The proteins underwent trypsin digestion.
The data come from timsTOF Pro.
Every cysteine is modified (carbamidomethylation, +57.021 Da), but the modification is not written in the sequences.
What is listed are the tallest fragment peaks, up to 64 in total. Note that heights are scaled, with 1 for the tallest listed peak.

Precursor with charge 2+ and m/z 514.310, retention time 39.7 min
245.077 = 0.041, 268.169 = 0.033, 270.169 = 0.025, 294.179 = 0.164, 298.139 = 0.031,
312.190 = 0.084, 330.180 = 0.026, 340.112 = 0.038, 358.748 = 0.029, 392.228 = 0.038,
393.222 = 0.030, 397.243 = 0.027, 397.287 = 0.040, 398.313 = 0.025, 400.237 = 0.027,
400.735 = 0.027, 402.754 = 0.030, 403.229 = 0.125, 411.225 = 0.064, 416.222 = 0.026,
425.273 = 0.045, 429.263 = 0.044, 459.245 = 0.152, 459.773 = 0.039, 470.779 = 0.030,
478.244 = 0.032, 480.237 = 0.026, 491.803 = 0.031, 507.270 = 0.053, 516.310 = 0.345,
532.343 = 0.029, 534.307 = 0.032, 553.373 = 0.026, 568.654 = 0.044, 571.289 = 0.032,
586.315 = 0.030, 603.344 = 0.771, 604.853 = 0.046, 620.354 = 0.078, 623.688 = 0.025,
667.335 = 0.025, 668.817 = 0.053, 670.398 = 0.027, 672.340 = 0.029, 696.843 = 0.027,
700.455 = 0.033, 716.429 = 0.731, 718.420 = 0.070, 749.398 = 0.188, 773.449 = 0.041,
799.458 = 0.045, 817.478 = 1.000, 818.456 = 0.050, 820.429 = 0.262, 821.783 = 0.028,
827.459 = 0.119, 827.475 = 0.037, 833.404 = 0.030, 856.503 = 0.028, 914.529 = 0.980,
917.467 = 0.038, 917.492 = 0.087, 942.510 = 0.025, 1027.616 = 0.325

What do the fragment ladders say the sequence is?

The precursor's neutral mass is 1026.605 Da, given m/z 514.310 and charge 2+.

The y series is read from the C-terminus and starts from water plus a proton (19.018):
y? 403.229: +384.211 = a stretch of undetermined residues
y? 516.310: +113.081 = L/I
y? 603.344: +87.034 = S
y? 716.429: +113.085 = L/I
y? 817.478: +101.049 = T
y? 914.529: +97.051 = P
Last y ion to whole peptide (MH+): 113.08 = L/I

Start at 1.007 (a proton) and follow the b series from the N-terminus:
b? 312.190: +311.183 = a stretch of undetermined residues
b? 425.273: +113.083 = L/I

Combined: LPTLSL{384.211}. These steps give only the mass of each gap. Leu and Ile weigh the same, so both are written L.

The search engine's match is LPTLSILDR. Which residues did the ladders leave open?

LDR accounts for the 384.211 gap (calc. 384.212).
Whole peptide: calculated 1026.607 Da, measured 1026.605.

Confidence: confident, 99%
Annotation: b3-18 at 294.179, b3 at 312.190, y7-18^2+ at 400.237, y7-18^2+ iso1 at 400.735, y3 at 403.229, b4 at 425.273, y4 at 516.310, y5-17 at 586.315, y5 at 603.344, y6 at 716.429, y7-18 at 799.458, y7 at 817.478, y8 at 914.529, precursor at 1027.616